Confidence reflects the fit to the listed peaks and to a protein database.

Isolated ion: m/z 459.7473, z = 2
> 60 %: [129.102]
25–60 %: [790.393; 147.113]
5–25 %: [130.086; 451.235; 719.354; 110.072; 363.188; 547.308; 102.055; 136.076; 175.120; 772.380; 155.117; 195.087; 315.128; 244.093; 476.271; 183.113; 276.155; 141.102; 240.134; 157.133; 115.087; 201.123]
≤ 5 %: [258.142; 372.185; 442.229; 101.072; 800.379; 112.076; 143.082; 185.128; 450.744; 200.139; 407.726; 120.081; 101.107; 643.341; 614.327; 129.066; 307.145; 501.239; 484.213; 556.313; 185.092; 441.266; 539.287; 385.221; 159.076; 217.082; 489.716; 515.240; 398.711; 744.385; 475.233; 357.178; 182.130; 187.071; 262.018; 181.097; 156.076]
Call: KAGDALSEK, confident, 99%
Chemical formula: C38H67N11O15
Calculated mass: 917.4818 Da
Precursor mass error: -1.9 ppm
Intensity explained: 76%
Cleavages seen: 7 of 8
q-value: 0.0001
Species: Mus musculus
Precursor neutral mass: 917.480 Da
Assignments: 147.113 y1 | 276.155 y2 | 363.188 y3 | 476.271 y4 | 547.308 y5 | 719.354 y7 | 790.393 y8 | 200.139 b2 | 372.185 b4 | 556.313 b6 | 643.341 b7 | 772.380 b8 | 129.102 y1-H2O | 130.086 y1-NH3 | 258.142 y2-H2O | 182.130 b2-H2O | 183.113 b2-NH3 | 240.134 b3-NH3 | 539.287 b6-NH3 | 101.107 a1 | 744.385 a8 | 450.744 precursor-H2O++ | 451.235 precursor-NH3++ | 101.072 AG-CO internal | 129.066 AG internal | 157.133 AL-CO internal | 159.076 DA-CO internal | 185.128 AL internal | 187.071 DA internal | 201.123 LS internal | 217.082 SE internal | 244.093 AGD internal | 315.128 AGDA internal | 357.178 GDAL internal | 102.055 imm E

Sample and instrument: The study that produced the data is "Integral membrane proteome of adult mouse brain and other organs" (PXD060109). Organism: Mus musculus. Conditions of this sample: genotype: wild type; material: skeletal muscle; extract: integral membrane fraction (carbonate-extracted); time: adult. The peptides come from proteins digested with trypsin.